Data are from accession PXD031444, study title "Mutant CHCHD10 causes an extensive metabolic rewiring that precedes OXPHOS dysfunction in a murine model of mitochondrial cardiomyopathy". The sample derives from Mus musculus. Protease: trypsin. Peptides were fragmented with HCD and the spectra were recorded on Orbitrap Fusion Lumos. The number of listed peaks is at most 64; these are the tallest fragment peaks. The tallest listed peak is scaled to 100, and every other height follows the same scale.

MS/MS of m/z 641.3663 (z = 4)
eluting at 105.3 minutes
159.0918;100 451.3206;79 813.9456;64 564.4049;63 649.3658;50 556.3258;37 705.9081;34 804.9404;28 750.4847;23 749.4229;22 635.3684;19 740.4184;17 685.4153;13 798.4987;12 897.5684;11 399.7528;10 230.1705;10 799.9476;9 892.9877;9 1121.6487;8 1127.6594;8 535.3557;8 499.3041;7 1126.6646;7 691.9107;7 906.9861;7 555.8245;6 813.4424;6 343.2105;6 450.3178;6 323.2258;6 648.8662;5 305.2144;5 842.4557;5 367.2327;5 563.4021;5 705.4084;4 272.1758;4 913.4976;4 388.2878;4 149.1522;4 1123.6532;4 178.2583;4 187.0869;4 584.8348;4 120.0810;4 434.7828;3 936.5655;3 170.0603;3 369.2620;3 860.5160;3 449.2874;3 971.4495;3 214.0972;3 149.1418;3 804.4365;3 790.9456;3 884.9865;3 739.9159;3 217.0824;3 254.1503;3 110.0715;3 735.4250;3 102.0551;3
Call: [TMTpro]-K[TMTpro]MENWLSEWWLK[TMTpro] (confidence 99%)
Calculated mass: 2561.4286 Da
Error: +2.9 ppm
Explained intensity: 69%
Backbone bonds with an ion: 11 of 11
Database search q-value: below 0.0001
Protein match: Carnitine O-acetyltransferase (Crat, P47934)
Taxon: Mus musculus
Residues whose order the peaks leave open: none
Labelled peaks: [(102.0551, "immonium E"), (159.0918, "immonium W"), (217.0824, "internal SE"), (305.2144, "cleaved tag"), (367.2327, "y3-17(2+)"), (369.2620, "b1(2+)"), (434.7828, "b2(2+)"), (451.3206, "y1"), (499.3041, "b3(2+)"), (556.3258, "b4(2+)"), (564.4049, "y2"), (649.3658, "b5(2+)"), (705.9081, "b6(2+)"), (740.4184, "b7-18(2+)"), (749.4229, "b7(2+)"), (750.4847, "y3"), (804.9404, "b8-18(2+)"), (813.9456, "b8(2+)"), (906.9861, "b9(2+)"), (936.5655, "y4")]